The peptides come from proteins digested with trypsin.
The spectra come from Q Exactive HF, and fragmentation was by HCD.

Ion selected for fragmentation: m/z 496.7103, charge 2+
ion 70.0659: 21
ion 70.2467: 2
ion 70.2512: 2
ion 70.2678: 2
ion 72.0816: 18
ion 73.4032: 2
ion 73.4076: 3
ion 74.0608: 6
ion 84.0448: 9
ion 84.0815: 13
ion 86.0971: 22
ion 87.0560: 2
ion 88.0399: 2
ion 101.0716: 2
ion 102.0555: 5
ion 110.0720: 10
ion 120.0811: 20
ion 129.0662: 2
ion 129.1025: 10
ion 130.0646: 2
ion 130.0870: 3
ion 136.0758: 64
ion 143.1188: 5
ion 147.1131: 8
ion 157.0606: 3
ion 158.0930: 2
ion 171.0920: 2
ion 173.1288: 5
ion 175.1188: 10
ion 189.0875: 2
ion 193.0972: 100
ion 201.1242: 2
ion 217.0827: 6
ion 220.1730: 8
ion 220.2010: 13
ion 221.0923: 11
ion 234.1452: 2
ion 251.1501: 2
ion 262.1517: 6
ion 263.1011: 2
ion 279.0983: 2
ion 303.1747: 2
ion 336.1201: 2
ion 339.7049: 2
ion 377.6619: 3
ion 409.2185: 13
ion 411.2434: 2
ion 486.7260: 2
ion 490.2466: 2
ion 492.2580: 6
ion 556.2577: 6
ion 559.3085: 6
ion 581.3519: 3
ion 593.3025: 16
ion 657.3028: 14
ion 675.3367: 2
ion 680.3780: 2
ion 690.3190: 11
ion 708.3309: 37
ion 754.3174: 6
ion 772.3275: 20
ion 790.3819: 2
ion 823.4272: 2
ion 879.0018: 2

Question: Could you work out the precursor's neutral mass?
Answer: Neutral mass: 991.406 Da; formula: (m/z − 1.00728) × 2.

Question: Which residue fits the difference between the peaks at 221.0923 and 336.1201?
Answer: gap=115.0278; residue=aspartate (D); residue mass=115.0269

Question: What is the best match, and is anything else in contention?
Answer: GYDTM[Oxidation]FSR (confidence 0.99)

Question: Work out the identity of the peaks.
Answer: immonium T = 74.0608, immonium D = 88.0399, immonium F = 120.0811, immonium Y = 136.0758, y1-NH3+ = 158.0930, y1+ = 175.1188, internal-DT-CO = 189.0875, a2+ = 193.0972, internal-DT = 217.0827, b2+ = 221.0923, y2+ = 262.1517, internal-YD = 279.0983, b3+ = 336.1201, y6-H2O++ = 377.6619, y3+ = 409.2185, y4-CH4SO+ = 492.2580, y4+ = 556.2577, y5-CH4SO+ = 593.3025, y5+ = 657.3028, y6-CH4SO+ = 708.3309, y6-H2O+ = 754.3174, y6+ = 772.3275

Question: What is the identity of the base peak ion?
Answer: At m/z 193.0972: a2+, corresponding to the first 2 residues (GY), charge 1+, minus CO.

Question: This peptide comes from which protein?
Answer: RNA-binding protein lark (lark, Q94901), residues 291 to 298.